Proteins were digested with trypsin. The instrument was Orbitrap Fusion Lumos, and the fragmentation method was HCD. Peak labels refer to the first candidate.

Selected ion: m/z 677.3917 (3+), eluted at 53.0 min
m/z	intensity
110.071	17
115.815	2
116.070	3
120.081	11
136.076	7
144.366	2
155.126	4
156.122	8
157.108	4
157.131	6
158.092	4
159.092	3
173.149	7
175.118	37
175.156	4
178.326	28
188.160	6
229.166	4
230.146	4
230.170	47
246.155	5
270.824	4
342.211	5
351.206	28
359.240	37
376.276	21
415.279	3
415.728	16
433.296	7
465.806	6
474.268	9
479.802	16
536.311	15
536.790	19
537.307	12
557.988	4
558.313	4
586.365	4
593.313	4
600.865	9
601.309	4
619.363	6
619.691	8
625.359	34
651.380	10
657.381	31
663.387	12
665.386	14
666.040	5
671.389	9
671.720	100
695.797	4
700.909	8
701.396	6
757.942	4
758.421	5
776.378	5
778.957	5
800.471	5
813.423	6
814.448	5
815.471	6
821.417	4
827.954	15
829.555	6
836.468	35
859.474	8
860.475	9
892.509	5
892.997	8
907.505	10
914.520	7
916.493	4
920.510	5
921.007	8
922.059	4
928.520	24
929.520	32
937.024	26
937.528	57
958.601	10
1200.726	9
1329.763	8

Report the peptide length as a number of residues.
13 residues in total.

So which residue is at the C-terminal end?
R, arginine.

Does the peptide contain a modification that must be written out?
Yes, this peptide has a TMT 6/10/11-plex tag on the N-terminus and a TMT 6/10/11-plex tag on K2.

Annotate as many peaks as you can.
y1-H2O at 157.108 | y1-NH3 at 158.092 | y1 at 175.118 | whole tag at 230.170 | y2 at 246.155 | y3-NH3 at 342.211 | y6²⁺ at 351.206 | y3 at 359.240 | b3²⁺ at 415.279 | y7²⁺ at 415.728 | y4 at 474.268 | b4²⁺ at 479.802 | y9²⁺ at 536.790 | b6²⁺ at 600.865 | y10²⁺ at 601.309 | b7²⁺ at 665.386 | parent-H2O³⁺ at 671.389 | parent-NH3³⁺ at 671.720 | b8²⁺ at 700.909 | y6 at 701.396 | b9²⁺ at 778.957 | y7-NH3 at 813.423 | b10-NH3²⁺ at 827.954 | b3 at 829.555 | b10²⁺ at 836.468 | b11²⁺ at 892.997 | b12²⁺ at 928.520 | b4 at 958.601 | b6 at 1200.726 | b7 at 1329.763

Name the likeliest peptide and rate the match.
[TMT6plex]-LK[TMT6plex]EELEEARDIAR
Probability: 99%
Lower-ranked matches: n/a

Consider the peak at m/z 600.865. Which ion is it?
The m/z 600.865 peak is b6²⁺, meaning the first 6 residues (LKEELE), charge 2+.

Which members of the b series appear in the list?
b3, b4, b6, b7, b8, b9, b10, b11 and b12.

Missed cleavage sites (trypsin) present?
Yes, 2: after K2 and R9.

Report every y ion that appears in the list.
y1, y2, y3, y4, y6, y7, y9 and y10.